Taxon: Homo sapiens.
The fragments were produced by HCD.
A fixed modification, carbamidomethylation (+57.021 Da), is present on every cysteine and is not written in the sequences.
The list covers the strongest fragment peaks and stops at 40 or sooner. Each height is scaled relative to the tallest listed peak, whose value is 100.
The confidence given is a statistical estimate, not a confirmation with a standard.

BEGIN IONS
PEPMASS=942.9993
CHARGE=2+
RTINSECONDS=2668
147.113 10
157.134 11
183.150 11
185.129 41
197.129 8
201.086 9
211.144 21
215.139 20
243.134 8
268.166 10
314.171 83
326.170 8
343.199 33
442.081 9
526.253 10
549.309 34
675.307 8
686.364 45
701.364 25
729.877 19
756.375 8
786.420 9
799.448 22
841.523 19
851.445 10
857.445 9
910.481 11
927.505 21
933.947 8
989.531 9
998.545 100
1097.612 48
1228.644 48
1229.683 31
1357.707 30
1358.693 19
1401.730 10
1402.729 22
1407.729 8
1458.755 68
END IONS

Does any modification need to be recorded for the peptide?
Nope.

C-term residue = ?
K (lysine).

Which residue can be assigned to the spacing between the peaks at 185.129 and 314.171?
A residue mass of 129.043, that of glutamate (E), matches the observed gap of 129.042.

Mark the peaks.
| m/z | ion |
|---|---|
| 147.11 | y1 +K |
| 549.31 | y5 |
| 686.36 | y6 +H |
| 799.45 | y7 +L |
| 927.51 | y8 +Q |
| 998.55 | y9 +A |
| 1097.61 | y10 +V |
| 1228.64 | y11 +M |
| 1357.71 | y12 +E |
| 1458.76 | y13 +T |
| 729.88 | y13(2+) |
| 786.42 | y14(2+) +I |
| 185.13 | b2 +LA |
| 314.17 | b3 +E |
| 910.48 | y8-NH3 |
| 157.13 | a2 |
| 197.13 | internal-IT-H2O |
| 201.09 | internal-AE |
| 215.14 | internal-IT |
| 243.13 | internal-EI |

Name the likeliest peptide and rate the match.
LAEITEMVAQLHGTMIK
ID confidence: 0.99

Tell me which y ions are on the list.
y1, y5, y6, y7, y8, y9, y10, y11, y12, y13 and y14.

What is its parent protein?
FERM, ARHGEF and pleckstrin domain-containing protein 1 (FARP1, Q9Y4F1), residues 717 to 733.